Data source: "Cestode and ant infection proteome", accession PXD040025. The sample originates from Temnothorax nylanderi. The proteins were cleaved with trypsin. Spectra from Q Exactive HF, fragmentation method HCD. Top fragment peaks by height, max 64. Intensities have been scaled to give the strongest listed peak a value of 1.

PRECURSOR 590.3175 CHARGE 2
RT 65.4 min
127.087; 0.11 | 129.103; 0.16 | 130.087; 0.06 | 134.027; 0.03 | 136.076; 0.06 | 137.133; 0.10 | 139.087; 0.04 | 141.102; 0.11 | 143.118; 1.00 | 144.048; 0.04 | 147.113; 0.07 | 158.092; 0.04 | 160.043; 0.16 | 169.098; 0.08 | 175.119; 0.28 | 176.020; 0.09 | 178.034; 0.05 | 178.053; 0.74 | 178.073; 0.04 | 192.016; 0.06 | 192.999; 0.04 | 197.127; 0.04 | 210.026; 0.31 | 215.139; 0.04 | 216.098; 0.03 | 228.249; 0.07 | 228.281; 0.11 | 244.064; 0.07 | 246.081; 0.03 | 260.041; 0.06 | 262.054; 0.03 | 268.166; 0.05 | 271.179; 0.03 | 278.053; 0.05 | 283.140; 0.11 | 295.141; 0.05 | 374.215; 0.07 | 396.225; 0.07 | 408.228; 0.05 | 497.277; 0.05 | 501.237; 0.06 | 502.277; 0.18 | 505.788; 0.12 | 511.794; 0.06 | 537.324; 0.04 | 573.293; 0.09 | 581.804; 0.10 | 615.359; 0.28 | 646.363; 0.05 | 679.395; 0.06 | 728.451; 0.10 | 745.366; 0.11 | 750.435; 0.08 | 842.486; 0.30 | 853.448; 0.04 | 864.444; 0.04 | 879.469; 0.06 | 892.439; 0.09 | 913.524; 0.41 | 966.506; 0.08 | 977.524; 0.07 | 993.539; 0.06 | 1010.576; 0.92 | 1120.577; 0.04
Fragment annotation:
175.12: y1
679.40: y5
750.44: y6
879.47: y7
966.51: y8
501.24: b4
745.37: b6
892.44: b7
158.09: y1-17
271.18: y2-17
864.44: a7
581.80: precursor-17^2+
Potential peptides:
#1 [Carbamidomethyl]-RSEAPFFIR	0.30
Neutral mass: 1178.620 Da